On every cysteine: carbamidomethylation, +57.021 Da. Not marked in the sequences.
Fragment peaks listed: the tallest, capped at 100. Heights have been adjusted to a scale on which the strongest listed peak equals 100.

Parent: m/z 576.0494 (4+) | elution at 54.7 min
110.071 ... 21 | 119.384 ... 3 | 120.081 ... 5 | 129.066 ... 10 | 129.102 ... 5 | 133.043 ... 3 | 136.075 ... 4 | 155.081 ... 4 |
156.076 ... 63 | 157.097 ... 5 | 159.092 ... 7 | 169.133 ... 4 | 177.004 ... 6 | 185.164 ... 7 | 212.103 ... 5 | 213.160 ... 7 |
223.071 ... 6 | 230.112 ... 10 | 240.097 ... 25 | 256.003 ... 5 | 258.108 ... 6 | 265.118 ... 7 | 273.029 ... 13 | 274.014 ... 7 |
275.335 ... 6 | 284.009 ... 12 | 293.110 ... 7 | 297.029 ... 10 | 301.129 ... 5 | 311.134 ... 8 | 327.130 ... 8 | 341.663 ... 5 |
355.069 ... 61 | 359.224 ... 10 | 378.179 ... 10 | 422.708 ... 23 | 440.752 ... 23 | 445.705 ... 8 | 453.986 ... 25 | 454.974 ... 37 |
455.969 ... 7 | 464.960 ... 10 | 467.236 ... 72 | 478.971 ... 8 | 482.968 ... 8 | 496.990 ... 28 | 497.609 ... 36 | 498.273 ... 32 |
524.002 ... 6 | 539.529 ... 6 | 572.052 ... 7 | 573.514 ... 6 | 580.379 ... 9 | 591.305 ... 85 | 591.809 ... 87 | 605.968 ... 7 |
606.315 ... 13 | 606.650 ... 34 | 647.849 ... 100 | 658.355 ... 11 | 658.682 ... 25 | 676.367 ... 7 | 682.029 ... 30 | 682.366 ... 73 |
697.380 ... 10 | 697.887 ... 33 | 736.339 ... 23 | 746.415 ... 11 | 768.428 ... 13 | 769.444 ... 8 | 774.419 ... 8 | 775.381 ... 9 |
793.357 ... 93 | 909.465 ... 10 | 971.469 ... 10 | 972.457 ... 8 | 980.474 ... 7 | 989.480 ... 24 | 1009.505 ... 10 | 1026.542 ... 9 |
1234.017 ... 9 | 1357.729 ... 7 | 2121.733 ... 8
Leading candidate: Q[+0.9840]QARPGDGPVIWDYHVVLLH (confidence 95%)
Chemical formula: C106H157N29O29
Theoretical neutral mass: 2300.1702 Da
Intensity explained: 56%
Backbone bonds with an ion: 13 of 19
Protein match: Protein N-terminal glutamine amidohydrolase (NTAQ1, Q96HA8)
Residues: 67-86
Taxon: Homo sapiens
Order taken from the database: Q1-Q2, P5-D7, V16-L19
Peak labels: 110.071 H immonium, 136.075 Y immonium, 155.081 int(PG), 156.076 y1, 159.092 W immonium, 185.164 int(VI-CO), 213.160 int(VI), 230.112 a2, 240.097 b2-H2O, 258.108 b2, 301.129 int(YH), 311.134 b3-H2O, 327.130 int(PGDG), 359.224 y6^2+, 440.752 y7^2+, 445.705 b9-H2O^2+, 467.236 b4-H2O, 497.609 y12^3+, 498.273 y8^2+, 580.379 y5, 591.305 y9^2+, 591.809 y9^2+ isotope, 606.315 y16^3+, 647.849 y10^2+, 658.355 y17^3+, 682.029 y18^3+, 697.380 y11^2+, 736.339 b7-H2O, 774.419 y13^2+, 793.357 b8-H2O, 989.480 b10-H2O

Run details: The specimen is from Homo sapiens. Ions fragmented via HCD.